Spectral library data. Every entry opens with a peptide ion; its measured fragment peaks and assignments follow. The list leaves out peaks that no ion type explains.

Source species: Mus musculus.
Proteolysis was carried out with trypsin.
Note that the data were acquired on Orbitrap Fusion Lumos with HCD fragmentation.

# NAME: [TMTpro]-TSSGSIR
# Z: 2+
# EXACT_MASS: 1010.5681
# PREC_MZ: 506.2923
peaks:
    158.093:18% y1-NH3
    175.119:100% y1
    305.214:30% whole tag
    606.319:12% y6
    637.347:16% b4
    706.372:15% b5-H2O
    724.380:41% b5
Estimated confidence: 95%

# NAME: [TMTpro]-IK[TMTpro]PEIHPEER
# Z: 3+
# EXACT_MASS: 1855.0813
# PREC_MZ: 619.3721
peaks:
    110.071:80% immonium H
    175.119:61% y1
    304.162:78% y2
    305.215:42% whole tag
    418.299:42% b1
    425.804:42% b2^2
    530.258:75% y4
    538.850:29% b4^2
    595.394:38% b5^2
    663.924:53% b6^2
    667.317:34% y5
    719.902:48% y9^2
    1006.497:100% y8
Estimated confidence: 99%

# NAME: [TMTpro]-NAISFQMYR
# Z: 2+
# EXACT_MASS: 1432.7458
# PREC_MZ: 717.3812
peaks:
    120.081:35% immonium F
    136.076:34% immonium Y
    158.092:22% y1-NH3
    175.119:100% y1
    305.215:21% whole tag
    321.156:42% y2-NH3
    363.166:27% int SFQ
    419.258:52% b1
    452.197:26% y3-NH3
    490.295:66% b2
    597.282:19% y4
    603.379:75% b3
    672.402:31% b4-H2O
    690.412:63% b4
    708.869:33% prec-NH3^2
    744.349:21% y5
    831.383:49% y6
    837.480:32% b5
    944.467:33% y7
    965.540:58% b6
    1015.504:51% y8
Estimated confidence: 99%